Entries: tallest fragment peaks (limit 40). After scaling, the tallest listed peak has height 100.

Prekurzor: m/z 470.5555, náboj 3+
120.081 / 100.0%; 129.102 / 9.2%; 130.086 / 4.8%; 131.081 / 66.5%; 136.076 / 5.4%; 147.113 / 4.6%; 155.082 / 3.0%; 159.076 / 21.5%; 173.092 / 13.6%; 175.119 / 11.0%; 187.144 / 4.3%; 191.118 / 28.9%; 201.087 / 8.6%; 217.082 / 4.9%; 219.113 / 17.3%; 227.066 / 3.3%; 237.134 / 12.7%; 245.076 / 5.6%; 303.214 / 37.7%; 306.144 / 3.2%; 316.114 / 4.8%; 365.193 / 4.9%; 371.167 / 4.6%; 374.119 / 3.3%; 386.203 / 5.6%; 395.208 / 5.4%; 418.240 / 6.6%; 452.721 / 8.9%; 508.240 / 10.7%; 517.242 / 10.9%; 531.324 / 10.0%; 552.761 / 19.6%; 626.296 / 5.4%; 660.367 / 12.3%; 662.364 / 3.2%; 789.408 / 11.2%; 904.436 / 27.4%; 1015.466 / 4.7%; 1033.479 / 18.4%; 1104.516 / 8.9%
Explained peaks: 175.119 y1, 303.214 y2, 418.240 y3, 531.324 y4, 660.367 y5, 789.408 y6, 395.208 y6++, 904.436 y7, 452.721 y7++, 1033.479 y8, 517.242 y8++, 1104.516 y9, 552.761 y9++, 626.296 y10++, 159.076 b2, 306.144 b3, 386.203 y6-H2O++, 1015.466 y8-H2O, 508.240 y8-H2O++, 131.081 a2, 173.092 internal AE-CO, 191.118 internal AF-CO, 201.087 internal AE, 217.082 internal ED-CO, 219.113 internal AF, 227.066 internal ED-H2O, 245.076 internal ED, 316.114 internal AED, 374.119 internal EDE, 120.081 imm. F
Peptide call: SAFAEDEELDKR
Estimated probability: 0.99
Mods: none
Calculated monoisotopic mass: 1408.6470 Da
Error: -1.7 ppm
Matched intensity: 90%
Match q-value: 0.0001

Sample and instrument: The sample was prepared from Marchantia polymorpha. Proteolysis: trypsin. Spectra from Orbitrap Exploris 480, fragmentation method HCD.